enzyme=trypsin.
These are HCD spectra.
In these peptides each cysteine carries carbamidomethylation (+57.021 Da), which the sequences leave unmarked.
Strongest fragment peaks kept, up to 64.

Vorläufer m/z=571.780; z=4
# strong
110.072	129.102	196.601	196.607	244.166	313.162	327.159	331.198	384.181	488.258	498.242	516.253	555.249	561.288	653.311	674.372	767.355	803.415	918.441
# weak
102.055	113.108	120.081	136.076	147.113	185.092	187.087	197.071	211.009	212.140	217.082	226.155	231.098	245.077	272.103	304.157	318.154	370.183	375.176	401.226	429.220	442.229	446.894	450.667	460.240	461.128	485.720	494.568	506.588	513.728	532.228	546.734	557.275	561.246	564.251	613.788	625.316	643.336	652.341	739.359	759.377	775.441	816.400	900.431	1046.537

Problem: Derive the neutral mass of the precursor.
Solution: That works out to 2283.091 Da: (m/z − 1.00728) × 4.

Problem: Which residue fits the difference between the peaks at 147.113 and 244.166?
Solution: They sit 97.053 apart, and that matches proline (P) (residue mass 97.053).

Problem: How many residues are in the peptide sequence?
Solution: A total of 21 residues.

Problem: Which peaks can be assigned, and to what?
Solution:
| m/z | ion |
|---|---|
| 147.113 | y1 +K |
| 244.166 | y2 +P |
| 331.198 | y3 +S |
| 460.240 | y4 +E |
| 561.288 | y5 +T |
| 674.372 | y6 +L |
| 803.415 | y7 +E |
| 918.441 | y8 +D |
| 1046.537 | y9 +K |
| 652.341 | y12++ +GTV |
| 313.162 | b3 +[Acetyl]-RGG |
| 494.568 | b14+++ |
| 129.102 | y1-H2O |
| 226.155 | y2-H2O |
| 442.229 | y4-H2O |
| 900.431 | y8-H2O |
| 643.336 | y12-H2O++ |
| 561.246 | b11-H2O++ |
| 102.055 | imm E |
| 110.072 | imm H |

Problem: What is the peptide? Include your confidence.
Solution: [Acetyl]-RGGSGSHNWGTVKDELTESPK
Probability correct: 0.99

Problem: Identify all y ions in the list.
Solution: y1, y2, y3, y4, y5, y6, y7, y8, y9 and y12.

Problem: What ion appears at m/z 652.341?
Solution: The peak at m/z 652.341 is y12++: the last 12 residues (GTVKDELTESPK), charge 2+.

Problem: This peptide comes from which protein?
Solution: SERPINE1 mRNA-binding protein 1 (SERBP1, Q8NC51), residues 216 to 236.

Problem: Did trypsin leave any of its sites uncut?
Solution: 2 (after R1 and K13).